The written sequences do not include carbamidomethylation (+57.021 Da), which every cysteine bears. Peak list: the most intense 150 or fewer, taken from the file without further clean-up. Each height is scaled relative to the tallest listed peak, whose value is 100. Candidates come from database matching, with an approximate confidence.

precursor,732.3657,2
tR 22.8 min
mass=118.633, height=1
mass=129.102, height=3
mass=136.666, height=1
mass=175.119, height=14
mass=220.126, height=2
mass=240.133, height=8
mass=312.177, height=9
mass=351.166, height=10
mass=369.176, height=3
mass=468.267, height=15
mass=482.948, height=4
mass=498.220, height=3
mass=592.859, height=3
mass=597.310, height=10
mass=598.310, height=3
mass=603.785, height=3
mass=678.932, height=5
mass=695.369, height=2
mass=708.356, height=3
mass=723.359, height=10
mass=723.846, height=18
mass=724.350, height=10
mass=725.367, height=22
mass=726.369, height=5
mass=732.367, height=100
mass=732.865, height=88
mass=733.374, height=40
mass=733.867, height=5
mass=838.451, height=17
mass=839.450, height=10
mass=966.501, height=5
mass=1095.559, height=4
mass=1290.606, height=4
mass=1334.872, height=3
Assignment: [Gln->pyro-Glu]-QKEEQLQEGVHR - very strong
PTMs: cyclisation to pyroglutamate on the N-terminus
Molecular formula: C61H98N20O22
Matched intensity: 82%
Bonds covered: 9 of 11
Residues the ladder does not order: Q1-K2, G9-V10
Annotated peaks: 175.119: y1 | 240.133: b2 | 312.177: y2 | 351.166: b3-18 | 369.176: b3 | 468.267: y4 | 498.220: b4 | 597.310: y5 | 598.310: y5 M+1 | 723.359: parent-18^2+ | 723.846: parent-17^2+ | 724.350: parent-17^2+ M+1 | 725.367: y6 | 726.369: y6 M+1 | 732.367: parent^2+ | 732.865: parent^2+ M+1 | 838.451: y7 | 839.450: y7 M+1 | 966.501: y8 | 1095.559: y9

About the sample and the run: The specimen is from Homo sapiens. How were the ions fragmented? By HCD.